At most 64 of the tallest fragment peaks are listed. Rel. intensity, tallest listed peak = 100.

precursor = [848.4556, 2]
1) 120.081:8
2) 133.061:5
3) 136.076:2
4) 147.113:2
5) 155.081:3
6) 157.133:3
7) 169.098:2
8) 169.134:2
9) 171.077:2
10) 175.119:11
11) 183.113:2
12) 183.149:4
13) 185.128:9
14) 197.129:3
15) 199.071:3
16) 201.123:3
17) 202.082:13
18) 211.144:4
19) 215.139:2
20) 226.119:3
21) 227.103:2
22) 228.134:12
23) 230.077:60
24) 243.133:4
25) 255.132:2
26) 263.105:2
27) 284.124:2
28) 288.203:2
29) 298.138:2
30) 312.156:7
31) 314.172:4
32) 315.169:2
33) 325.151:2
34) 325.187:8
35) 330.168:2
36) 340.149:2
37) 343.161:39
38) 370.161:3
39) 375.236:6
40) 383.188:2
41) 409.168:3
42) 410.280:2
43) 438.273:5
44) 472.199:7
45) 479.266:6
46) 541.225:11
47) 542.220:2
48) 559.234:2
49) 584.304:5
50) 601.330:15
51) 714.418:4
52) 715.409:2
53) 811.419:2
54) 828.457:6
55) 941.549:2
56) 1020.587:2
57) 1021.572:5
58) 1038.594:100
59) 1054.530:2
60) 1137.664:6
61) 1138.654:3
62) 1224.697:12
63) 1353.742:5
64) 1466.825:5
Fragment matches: 1038.594 [y9] | 230.077 [b2] | 343.161 [b3] | 601.330 [y5] | 202.082 [a2] | 228.134 [internal LN] | 1224.697 [y11] | 175.119 [y1] | 541.225 [b5-H2O] | 185.128 [internal AL] | 325.187 [internal PLN] | 472.199 [b4] | 312.156 [internal LES-H2O] | 1137.664 [y10] | 828.457 [y7] | 375.236 [y3] | 1021.572 [y9-NH3] | 1466.825 [y13] | 1353.742 [y12] | 584.304 [y5-NH3] | 438.273 [internal PLNL] | 714.418 [y6] | 211.144 [internal PL] | 183.149 [internal PL-CO] | 243.133 [internal LE] | 314.172 [internal ALE] | 201.123 [internal SL] | 197.129 [internal VP] | 157.133 [internal AL-CO] | 315.169 [a3] | 169.134 [internal VP-CO] | 330.168 [internal LES] | 941.549 [y8] | 215.139 [internal LE-CO] | 559.234 [b5] | 325.151 [b3-H2O] | 227.103 [internal PE] | 1020.587 [y9-H2O] | 183.113 [internal SL-H2O] | 288.203 [y2]
Sequence: (carb)-N(deam)ALESVPLNLPESLR - high
Formula: C73H122N20O26
Monoisotopic mass: 1694.8839 Da
Precursor mass error: +7.5 ppm
Matched intensity: 86%
Bond coverage: 12 of 14
Protein's organism: Homo sapiens
Measured neutral mass: 1694.897 Da
Order not fixed by the main ion series: N1-A2, P11-E12

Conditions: organism=Homo sapiens. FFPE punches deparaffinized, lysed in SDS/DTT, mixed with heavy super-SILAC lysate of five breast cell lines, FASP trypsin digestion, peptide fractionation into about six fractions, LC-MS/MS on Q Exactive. Sample details: material: breast tumour tissue (FFPE) spiked with super-SILAC mix. Fragmentation: HCD.